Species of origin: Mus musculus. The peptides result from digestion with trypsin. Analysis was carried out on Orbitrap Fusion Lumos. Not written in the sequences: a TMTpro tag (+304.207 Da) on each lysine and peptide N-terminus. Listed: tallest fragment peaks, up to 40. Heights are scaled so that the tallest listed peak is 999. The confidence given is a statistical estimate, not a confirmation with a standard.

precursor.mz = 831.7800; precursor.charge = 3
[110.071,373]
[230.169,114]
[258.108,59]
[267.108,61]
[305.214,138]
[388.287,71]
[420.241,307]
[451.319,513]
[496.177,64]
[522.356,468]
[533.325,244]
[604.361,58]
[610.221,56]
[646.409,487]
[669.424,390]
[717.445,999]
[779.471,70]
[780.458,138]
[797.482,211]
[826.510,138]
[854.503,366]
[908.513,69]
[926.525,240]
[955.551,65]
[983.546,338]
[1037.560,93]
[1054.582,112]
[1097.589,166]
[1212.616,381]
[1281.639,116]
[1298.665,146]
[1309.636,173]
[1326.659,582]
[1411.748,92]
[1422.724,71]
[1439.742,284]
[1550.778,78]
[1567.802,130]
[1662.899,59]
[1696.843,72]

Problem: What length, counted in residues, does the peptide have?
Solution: Number of residues: 16.

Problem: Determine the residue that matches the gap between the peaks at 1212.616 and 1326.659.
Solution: For a gap of 114.043, the match is asparagine (N), with residue mass 114.043.

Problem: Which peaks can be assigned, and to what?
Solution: 451.32 = y1 +K | 522.36 = y2 +A | 669.42 = y3 +F | 797.48 = y4 +Q | 926.53 = y5 +E | 1054.58 = y6 +Q | 420.24 = b1 +D | 533.33 = b2 +I | 646.41 = b3 +L | 717.45 = b4 +A | 854.50 = b5 +H | 983.55 = b6 +E | 1097.59 = b7 +N | 1212.62 = b8 +D | 1326.66 = b9 +N | 1439.74 = b10 +L | 1567.80 = b11 +Q | 1696.84 = b12 +E | 779.47 = y4-18 | 780.46 = y4-17 | 908.51 = y5-18 | 1309.64 = b9-17 | 1422.72 = b10-17 | 1550.78 = b11-17 | 826.51 = a5 | 955.55 = a6 | 1298.67 = a9 | 1411.75 = a10 | 258.11 = internal-QE | 267.11 = internal-HE | 496.18 = internal-HEND | 110.07 = Imm-H | 305.21 = whole tag

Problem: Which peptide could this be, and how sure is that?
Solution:
  DILAHENDNLQEQFAK (confidence 0.99)

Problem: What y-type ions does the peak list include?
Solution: y1, y2, y3, y4, y5 and y6.

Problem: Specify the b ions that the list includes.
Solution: b1, b2, b3, b4, b5, b6, b7, b8, b9, b10, b11 and b12.

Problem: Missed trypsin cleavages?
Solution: Count: 0.